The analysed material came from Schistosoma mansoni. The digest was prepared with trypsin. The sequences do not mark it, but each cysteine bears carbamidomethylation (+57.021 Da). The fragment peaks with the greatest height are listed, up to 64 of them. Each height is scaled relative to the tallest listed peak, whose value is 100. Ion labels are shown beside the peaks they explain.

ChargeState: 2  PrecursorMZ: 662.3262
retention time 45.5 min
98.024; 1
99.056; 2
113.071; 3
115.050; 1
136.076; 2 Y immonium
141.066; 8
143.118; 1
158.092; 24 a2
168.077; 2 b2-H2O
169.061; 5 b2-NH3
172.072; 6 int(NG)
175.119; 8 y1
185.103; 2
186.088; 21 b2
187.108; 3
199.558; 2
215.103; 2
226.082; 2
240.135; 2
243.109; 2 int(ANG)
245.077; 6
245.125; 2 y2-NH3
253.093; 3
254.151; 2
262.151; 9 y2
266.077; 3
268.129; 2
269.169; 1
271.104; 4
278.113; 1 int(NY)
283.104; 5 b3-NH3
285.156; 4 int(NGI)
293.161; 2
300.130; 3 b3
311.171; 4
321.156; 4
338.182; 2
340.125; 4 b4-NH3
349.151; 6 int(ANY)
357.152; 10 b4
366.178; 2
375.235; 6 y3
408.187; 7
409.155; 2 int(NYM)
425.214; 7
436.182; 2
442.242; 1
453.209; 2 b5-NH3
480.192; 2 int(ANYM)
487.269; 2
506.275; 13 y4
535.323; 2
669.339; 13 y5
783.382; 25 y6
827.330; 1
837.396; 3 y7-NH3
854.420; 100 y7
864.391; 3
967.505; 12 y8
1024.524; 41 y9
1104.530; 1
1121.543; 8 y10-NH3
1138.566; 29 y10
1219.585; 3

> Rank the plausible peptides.
NANGIANYMISR (0.99)

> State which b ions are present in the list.
b2, b3 and b4.

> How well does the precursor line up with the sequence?
The theoretical m/z is 662.3273, which gives an error of -1.7 ppm.